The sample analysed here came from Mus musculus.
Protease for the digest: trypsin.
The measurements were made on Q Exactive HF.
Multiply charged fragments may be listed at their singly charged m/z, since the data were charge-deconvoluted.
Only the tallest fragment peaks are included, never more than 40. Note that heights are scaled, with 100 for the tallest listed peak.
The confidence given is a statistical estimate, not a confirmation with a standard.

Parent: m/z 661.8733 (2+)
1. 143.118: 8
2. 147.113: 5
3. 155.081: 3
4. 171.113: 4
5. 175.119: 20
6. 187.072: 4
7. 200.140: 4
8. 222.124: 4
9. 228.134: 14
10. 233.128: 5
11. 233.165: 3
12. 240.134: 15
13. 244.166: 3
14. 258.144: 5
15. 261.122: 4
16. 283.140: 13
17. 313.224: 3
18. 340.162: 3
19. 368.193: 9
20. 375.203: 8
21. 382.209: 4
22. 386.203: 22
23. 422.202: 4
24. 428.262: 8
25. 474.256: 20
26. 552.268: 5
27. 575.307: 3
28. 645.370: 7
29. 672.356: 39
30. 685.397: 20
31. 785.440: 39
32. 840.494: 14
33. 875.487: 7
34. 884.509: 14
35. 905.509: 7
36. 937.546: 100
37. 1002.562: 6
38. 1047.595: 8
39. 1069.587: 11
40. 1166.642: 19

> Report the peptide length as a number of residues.
13 amino acid residues.

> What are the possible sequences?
{"VGPGQVLPTPTEK": 0.90}

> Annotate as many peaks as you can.
| m/z | ion |
|---|---|
| 147.113 | y1 |
| 474.256 | y4 |
| 575.307 | y5 |
| 672.356 | y6 |
| 785.440 | y7 |
| 884.509 | y8 |
| 1069.587 | y10 |
| 1166.642 | y11 |
| 258.144 | y2-H2O |
| 422.202 | b5-NH3 |
| 283.140 | int(PGQ) |
| 340.162 | int(GPGQ) |
| 382.209 | int(PGQV) |

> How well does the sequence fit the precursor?
The m/z calculates to 661.8694, so the error is +6.0 ppm.

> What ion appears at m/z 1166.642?
The peak at m/z 1166.642 is assigned to y11, which represents the last 11 residues (PGQVLPTPTEK), charge 1+.

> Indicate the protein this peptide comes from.
DNA polymerase lambda (Poll, Q9QXE2), residues 543 to 555.